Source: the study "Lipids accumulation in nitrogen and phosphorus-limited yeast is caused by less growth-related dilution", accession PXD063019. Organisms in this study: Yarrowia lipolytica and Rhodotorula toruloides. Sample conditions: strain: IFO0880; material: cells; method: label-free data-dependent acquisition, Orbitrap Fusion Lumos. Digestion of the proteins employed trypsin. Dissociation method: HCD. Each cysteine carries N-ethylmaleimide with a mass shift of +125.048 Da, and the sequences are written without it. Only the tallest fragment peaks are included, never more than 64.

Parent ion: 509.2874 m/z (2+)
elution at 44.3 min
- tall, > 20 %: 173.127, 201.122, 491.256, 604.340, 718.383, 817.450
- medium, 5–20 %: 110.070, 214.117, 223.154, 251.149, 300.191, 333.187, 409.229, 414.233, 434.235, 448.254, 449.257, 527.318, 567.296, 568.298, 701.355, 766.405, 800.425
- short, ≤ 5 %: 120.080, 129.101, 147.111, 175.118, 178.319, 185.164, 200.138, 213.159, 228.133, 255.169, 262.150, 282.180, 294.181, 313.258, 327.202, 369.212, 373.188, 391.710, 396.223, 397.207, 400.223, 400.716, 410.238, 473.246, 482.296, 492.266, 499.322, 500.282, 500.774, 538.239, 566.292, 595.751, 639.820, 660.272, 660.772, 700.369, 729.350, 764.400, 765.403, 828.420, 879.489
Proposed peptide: SLVNLGTASR
Assignment confidence: 99%
Other candidates: none in contention
PTMs: none
Mass error: -1.2 ppm
Cleavages seen: 8 of 9
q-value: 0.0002
Precursor neutral mass: 1016.560 Da
Order not shown by the fragments: S1-L2
Explained peaks:
173.127 a2
175.118 y1
185.164 internal LV-CO
200.138 internal NL-CO
201.122 b2
213.159 internal LV
214.117 internal VN
228.133 internal NL
262.150 y2
282.180 b3-H2O
300.191 b3
327.202 internal LVN
333.187 y3
396.223 b4-H2O
397.207 b4-NH3
400.223 y8-H2O++
400.716 y8-NH3++
409.229 y8++
414.233 b4
434.235 y4
473.246 y5-H2O
491.256 y5
499.322 a5
500.282 prec-H2O++
500.774 prec-NH3++
527.318 b5
604.340 y6
700.369 y7-H2O
701.355 y7-NH3
718.383 y7
800.425 y8-NH3
817.450 y8